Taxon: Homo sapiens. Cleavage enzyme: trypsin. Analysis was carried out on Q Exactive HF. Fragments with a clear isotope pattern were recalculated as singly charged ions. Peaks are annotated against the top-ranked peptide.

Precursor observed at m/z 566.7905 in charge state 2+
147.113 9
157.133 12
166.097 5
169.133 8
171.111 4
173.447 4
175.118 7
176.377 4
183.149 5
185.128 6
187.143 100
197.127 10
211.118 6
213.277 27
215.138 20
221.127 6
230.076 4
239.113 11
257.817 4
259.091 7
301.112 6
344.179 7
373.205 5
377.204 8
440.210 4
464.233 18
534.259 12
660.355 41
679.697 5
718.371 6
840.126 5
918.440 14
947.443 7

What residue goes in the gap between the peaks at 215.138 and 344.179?
Difference 129.041, in line with glutamate (E) (residue mass 129.043).

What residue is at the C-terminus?
That is lysine (K).

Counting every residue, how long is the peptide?
Peptide length = 10 residues.

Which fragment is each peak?
y1 147.113 | y3 377.204 | y4 464.233 | y6 660.355 | y8 918.440 | b2 215.138 | b3 344.179 | b2-H2O 197.127 | a2 187.143 | internal-EE 259.091

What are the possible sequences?
TLEEPVSTEK
Confidence in the match: near certain, 99%
Other contenders: none close

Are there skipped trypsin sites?
The peptide contains none.